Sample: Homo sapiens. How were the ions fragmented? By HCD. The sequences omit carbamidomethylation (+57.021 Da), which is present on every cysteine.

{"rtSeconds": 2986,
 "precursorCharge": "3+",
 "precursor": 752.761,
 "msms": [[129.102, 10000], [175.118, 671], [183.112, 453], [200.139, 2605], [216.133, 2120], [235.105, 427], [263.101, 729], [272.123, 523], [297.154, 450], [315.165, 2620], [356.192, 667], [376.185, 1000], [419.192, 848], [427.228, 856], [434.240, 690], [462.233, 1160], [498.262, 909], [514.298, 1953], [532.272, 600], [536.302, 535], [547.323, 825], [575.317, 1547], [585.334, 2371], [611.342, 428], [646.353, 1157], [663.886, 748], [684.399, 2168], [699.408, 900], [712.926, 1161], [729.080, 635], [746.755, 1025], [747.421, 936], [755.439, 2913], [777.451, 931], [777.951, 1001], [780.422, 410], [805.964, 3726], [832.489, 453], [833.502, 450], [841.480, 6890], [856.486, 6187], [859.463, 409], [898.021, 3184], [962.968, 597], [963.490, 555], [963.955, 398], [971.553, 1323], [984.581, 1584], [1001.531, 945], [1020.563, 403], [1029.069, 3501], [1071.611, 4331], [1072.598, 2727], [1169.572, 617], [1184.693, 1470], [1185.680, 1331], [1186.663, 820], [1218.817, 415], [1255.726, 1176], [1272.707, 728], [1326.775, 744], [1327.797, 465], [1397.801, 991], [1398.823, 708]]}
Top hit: AKDFLAGGVAAAISKTAVAPIER
Confidence in the match: 99%
PTMs: none
Calculated monoisotopic mass: 2255.2638 Da
Explained intensity: 71%
Species: Homo sapiens
Observed mass: 2255.261 Da
Ion assignments: 175.118 = y1; 183.112 = b2-NH3; 200.139 = b2; 216.133 = int. SK; 235.105 = int. DF-CO; 263.101 = int. DF; 297.154 = b3-H2O; 315.165 = b3; 376.185 = int. DFL; 434.240 = a4; 462.233 = b4; 514.298 = y4; 536.302 = y10++; 547.323 = a5; 575.317 = b5; 585.334 = y5; 646.353 = b6; 663.886 = y13++; 684.399 = y6; 699.408 = y14++; 729.080 = y22+++; 746.755 = prec-H2O+++; 755.439 = y7; 777.451 = y16++; 777.951 = y16++ isotope; 805.964 = y17++; 841.480 = y18++; 856.486 = y8; 859.463 = b9; 898.021 = y19++; 971.553 = y20++; 984.581 = y9; 1001.531 = b11; 1020.563 = y21-NH3++; 1029.069 = y21++; 1071.611 = y10; 1184.693 = y11; 1255.726 = y12; 1326.775 = y13; 1397.801 = y14